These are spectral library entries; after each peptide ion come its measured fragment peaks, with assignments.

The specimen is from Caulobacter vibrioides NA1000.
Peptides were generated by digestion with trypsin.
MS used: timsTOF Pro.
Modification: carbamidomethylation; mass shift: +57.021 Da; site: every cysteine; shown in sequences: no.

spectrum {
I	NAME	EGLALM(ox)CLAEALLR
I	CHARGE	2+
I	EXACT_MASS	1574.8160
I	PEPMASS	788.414
     Mass rel. int. annotation
=============================
 1092.548       100        y9
  945.514        71        y8
  672.402        65        y6
 1575.819        51 precursor
  601.365        48        y5
  785.491        45        y7
  353.181        39    b4-H2O
 1205.637        33       y10
  466.263        32    b5-H2O
  371.190        31        b4
  603.322        31     y10++
 1028.553        31  y9-CH4SO
  472.323        29        y4
  630.309        24
  300.152        21        b3
  401.287        20        y3
  484.273        20        b5
 1557.811        16
  456.282        16        a5
 1511.839        14
  638.843        13     y11++
  613.303        13    b6-H2O
 1493.817        12
 1390.767        12
 1141.639        11 y10-CH4SO
  254.150         9
  605.277         8
 1212.672         8 y11-CH4SO
 1276.682         8       y11
  695.381         8     y12++
  421.154         8 int LM(ox)C
  343.192         8
 1206.606         7
  282.143         7    b3-H2O
  439.255         7
  795.402         7
  354.172         6
  655.393         6
  261.121         6
  261.128         6 int LM(ox)
  975.466         6        b9
  514.269         6
  327.237         5
 1086.503         5   b10-H2O
  438.275         5
  791.341         5        b7
  571.828         5
  958.495         5
  538.271         4  y9-NH3++
  325.186         4
  413.237         4
  773.332         4    b7-H2O
  484.287         4
  676.309         4
  288.198         4        y2
  492.193         4 int ALM(ox)C
  806.362         3
  904.425         3        b8
  886.414         3    b8-H2O
  547.774         3
  583.350         3    y5-H2O
  578.286         3
  738.406         3
  567.307         3
}
Certainty: 99%

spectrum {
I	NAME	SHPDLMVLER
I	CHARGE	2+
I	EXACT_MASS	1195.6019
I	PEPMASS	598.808
     Mass rel. int. annotation
=============================
  972.517       100        y8
 1196.611        53 precursor
 1180.519        19
  225.098        19        b2
 1153.519        19
  760.440        13        y6
 1198.543        12
  590.761        10
  896.432        10
  875.465         9        y7
  455.205         8
  486.764         8      y8++
  285.087         8
  555.249         8
  963.385         7
  682.342         7
  225.090         6
  208.070         6
  647.347         6        y5
  553.294         5
  504.213         5
  460.242         5
 1011.465         5
  568.255         5
  416.214         5
  556.294         4
  560.256         4
  549.145         4
  937.414         4
  498.142         4
  952.419         4
  679.243         4
 1161.514         4
  400.116         4
 1178.600         4
  555.292         4      y9++
  681.298         3        b6
  538.241         3
  867.372         3
 1098.543         3
  849.354         3
  628.227         3
  434.194         3
 1052.419         3
  573.321         3
  417.246         2        y3
  442.227         2
  935.438         2
  537.740         2
  553.211         2
  780.372         2        b7
  730.280         2
  676.340         2
  581.205         2
  516.312         2        y4
  901.451         2
  518.223         2
  293.109         2
  652.299         2
  591.284         2
  310.068         2
  471.192         2
  382.102         2
  499.187         2
}
Certainty: 99%

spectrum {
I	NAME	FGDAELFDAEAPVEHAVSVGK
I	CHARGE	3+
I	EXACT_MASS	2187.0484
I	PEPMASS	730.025
     Mass rel. int. annotation
=============================
 1022.559       100       y10
  320.122        80        b3
 1555.773        69       y15
  520.202        67        b5
 1407.714        61
 1668.854        50       y16
 2188.036        49 precursor
 2040.989        38       y20
 1797.894        34       y17
 1458.691        33
 1093.599        30       y11
  633.282        29        b6
  390.236        27        y4
 1459.514        25
 1461.548        24
 1293.688        23       y13
 1984.958        23       b19
  316.113        18   int DAE
 2042.026        17
  373.138        17
  935.475        17
  576.262        16
  391.160        16        b4
 1416.482        16
  697.405        15        y7
  602.821        15 y12-H2O++
  560.339        15        y6
  826.441        15        y8
  925.526        14        y9
 2191.947        13
 1093.610        13
  475.181        13
  547.302        13     y11++
  605.290        12        a6
  612.325        12
  502.195        11    b5-H2O
  534.218        11
 1021.527         9
  314.169         9   int AEL
  489.300         9        y5
  345.138         8
 1293.702         8
  992.479         8     y19++
  633.329         8 int PVEHAV
  780.347         8        b7
 1012.482         7 b20-H2O++
  492.216         7
  992.961         6     b19++
  727.899         6
  777.415         6
  755.856         6
  487.215         6
  970.435         6
  429.197         6  int DAEL
  922.139         6
  927.497         6
 1024.531         6
  302.095         6
  399.117         6
  556.962         5
  449.234         5
  469.203         5
  334.134         5
  776.347         5
}
Certainty: 99%

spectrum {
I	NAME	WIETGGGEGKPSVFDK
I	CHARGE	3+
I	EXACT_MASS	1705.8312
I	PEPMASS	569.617
     Mass rel. int. annotation
=============================
  692.365       100        y6
  272.172        68        a2
  589.298        39     y12++
 1502.730        37   y15-H2O
  255.148        36
 1407.659        34       y14
  565.277        27
  695.333        23 y14-H2O++
  563.942        22 precursor-NH3+++
  640.319        19
  626.031        16
  368.204        16
  806.861        16
  468.082        16
  782.382        16
  409.221        15
  612.789        14
  910.399        14
 1063.534        14       y10
  398.102        14
  631.304        14 y13-NH3++
  762.891        14
  560.781        13     y11++
  701.346        13
  564.266        13
  803.998        13
  238.121        12
  526.190        12
  627.272        11
  634.240        11
  639.828        11
  499.227        11
  514.188        11
  561.723        11
  590.255        11
  831.504        11
  571.311        10
  715.841        10
  283.138        10
  476.673        10
  805.418        10
  860.414        10
  754.659        10
 1178.598        10
  409.205         9        y3
  789.881         9
  652.835         9
  532.270         9     y10++
  630.815         9 y13-H2O++
  723.351         9     b14++
  412.193         9
  428.065         9
  501.590         9
  639.391         9
  757.346         9
  562.087         8
  588.229         8
  341.126         8
  405.086         8
  761.391         8
  298.139         8
  676.325         8
  803.433         8    y7-NH3
 1009.507         8
}
Certainty: 99%